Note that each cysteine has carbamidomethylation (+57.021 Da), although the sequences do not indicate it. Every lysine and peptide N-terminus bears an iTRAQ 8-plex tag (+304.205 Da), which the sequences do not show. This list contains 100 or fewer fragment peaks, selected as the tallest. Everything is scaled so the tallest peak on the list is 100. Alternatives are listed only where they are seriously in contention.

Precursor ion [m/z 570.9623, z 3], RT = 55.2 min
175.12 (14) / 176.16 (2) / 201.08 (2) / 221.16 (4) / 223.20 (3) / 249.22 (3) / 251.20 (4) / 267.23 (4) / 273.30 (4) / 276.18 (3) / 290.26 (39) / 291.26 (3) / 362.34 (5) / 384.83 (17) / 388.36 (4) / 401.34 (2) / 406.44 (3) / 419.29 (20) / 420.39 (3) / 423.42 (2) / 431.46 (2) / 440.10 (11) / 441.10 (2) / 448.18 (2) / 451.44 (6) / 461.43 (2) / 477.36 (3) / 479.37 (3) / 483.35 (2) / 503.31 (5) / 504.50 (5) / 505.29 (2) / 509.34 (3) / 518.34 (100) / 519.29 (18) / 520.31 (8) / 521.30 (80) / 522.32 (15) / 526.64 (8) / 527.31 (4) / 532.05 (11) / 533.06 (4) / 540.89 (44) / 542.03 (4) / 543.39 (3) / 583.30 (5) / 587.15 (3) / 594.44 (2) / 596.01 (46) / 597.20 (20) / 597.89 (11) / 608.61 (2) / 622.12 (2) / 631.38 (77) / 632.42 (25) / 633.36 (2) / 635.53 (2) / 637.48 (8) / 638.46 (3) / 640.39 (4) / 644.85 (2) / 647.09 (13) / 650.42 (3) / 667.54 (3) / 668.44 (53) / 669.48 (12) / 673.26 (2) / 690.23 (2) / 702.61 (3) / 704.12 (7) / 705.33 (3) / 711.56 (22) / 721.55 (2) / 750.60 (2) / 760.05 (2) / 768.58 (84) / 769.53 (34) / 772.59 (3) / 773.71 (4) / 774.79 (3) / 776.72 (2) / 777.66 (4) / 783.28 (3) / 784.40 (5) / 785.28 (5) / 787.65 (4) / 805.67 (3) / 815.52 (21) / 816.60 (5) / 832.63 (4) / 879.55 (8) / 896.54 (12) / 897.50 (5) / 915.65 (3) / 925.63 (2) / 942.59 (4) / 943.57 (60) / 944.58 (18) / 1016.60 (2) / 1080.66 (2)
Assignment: TDFFQHLVEDR (prob. 99%)
Chemical formula: C70[13C]7H115N20[15N]O23
Calculated monoisotopic mass: 1709.8680 Da
Bond coverage: 9 of 10
Neutral mass: 1709.865 Da
Order not shown by the fragments: T1-D2
Fragment ions:
y1: 175.12
y2: 290.26
y6^2: 384.83
y3: 419.29
y3 M+1: 420.39
b2-H2O: 503.31
y4: 518.34
y4 M+1: 519.29
b2: 521.30
b6-H2O^2: 532.05
b6^2: 540.89
y9^2: 596.01
y5: 631.38
y5 M+1: 632.42
a3: 640.39
b8^2: 647.09
b3-H2O: 650.42
b3: 668.44
b3 M+1: 669.48
b9^2: 711.56
y6: 768.58
y6 M+1: 769.53
b4: 815.52
b4 M+1: 816.60
y7: 896.54
y7 M+1: 897.50
b5: 943.57
b5 M+1: 944.58
b6: 1080.66

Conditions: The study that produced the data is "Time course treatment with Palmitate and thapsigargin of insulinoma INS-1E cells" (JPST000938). Source organism: Rattus rattus. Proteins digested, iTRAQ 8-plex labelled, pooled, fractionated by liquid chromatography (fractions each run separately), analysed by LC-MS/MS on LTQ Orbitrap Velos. The sample: material: INS-1E insulinoma cells; strain: INS-1E. Proteolytic enzyme: trypsin. Precursors were fragmented using CID; instrument: LTQ Orbitrap Velos. Fragment m/z values are accurate only to about 0.5.